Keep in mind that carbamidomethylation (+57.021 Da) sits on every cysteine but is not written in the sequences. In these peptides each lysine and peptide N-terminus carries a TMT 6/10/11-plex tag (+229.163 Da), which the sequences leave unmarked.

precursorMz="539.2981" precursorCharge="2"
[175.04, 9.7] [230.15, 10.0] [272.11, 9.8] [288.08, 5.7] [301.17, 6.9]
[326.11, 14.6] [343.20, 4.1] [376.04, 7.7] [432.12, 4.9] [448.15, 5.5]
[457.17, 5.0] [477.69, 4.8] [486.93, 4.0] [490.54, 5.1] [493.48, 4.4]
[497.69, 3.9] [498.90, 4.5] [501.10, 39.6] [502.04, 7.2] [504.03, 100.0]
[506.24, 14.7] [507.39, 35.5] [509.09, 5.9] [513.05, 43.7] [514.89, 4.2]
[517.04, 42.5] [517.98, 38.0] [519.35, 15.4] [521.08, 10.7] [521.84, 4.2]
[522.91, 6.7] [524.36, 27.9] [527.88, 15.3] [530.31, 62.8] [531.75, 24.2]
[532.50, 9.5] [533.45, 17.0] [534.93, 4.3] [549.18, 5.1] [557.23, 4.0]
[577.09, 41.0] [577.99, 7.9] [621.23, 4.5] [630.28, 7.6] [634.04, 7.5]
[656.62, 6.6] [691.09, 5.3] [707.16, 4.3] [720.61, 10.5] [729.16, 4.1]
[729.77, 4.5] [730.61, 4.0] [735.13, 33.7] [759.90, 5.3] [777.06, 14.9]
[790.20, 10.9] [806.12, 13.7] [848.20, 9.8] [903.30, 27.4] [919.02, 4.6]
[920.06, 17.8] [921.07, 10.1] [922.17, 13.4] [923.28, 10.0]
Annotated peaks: 175.04 y1 | 448.15 b2 | 501.10 y5 | 502.04 y5 M+1 | 530.31 parent-H2O++ | 549.18 a3 | 577.09 b3 | 577.99 b3 M+1 | 630.28 y6 | 634.04 b4 | 707.16 a5 | 735.13 b5 | 777.06 y7 | 903.30 b7
Match: AFEGTPAR
Est. probability: 0.98
Competing matches: none
Modified residues: only the fixed ones
Chemical formula: C45[13C]4H77N12[15N]O14
Calculated mass: 1076.5817 Da
Share of listed intensity explained: 30%
Bond coverage: 6 of 7

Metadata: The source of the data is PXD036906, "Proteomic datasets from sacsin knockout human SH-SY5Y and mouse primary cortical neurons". Organism(s): Mus musculus. The digestion used trypsin. Tandem mass spectra were obtained by CID. Fragment masses are of low resolution, good to about 0.5 m/z.